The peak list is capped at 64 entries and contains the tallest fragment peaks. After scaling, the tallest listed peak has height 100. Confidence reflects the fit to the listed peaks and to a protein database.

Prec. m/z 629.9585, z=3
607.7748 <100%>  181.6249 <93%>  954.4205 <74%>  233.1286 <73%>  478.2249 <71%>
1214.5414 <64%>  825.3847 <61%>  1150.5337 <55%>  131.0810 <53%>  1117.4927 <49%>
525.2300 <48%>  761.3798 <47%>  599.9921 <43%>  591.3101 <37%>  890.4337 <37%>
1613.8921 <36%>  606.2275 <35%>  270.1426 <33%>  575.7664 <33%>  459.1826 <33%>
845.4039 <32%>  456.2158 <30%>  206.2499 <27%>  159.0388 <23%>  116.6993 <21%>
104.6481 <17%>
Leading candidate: SADSLSIPYESM(+15.99)LSSER
Confidence: 0.90
Modifications: oxidation on M12
Molecular formula: C78H126N20O32S
Calculated monoisotopic mass: 1886.8568 Da
Intensity explained: 52%
Measured neutral mass: 1886.854 Da
Peak labels:
mz,ion
607.7748,y10++
954.4205,y8+
478.2249,y4+
1214.5414,y10+
825.3847,y7+
1150.5337,b11+
131.0810,a2+
1117.4927,y9+
761.3798,y7-CH4SO+
591.3101,y5+
456.2158,b5-H2O+

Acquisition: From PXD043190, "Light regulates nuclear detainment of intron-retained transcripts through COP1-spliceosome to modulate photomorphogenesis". Sample origin: Arabidopsis thaliana. Sample conditions: genotype: DCS3 overexpression (HA tag); treatment: immunoprecipitation bait DCS3 (HA tag). Digestion: trypsin. Instrument: Orbitrap Fusion, HCD.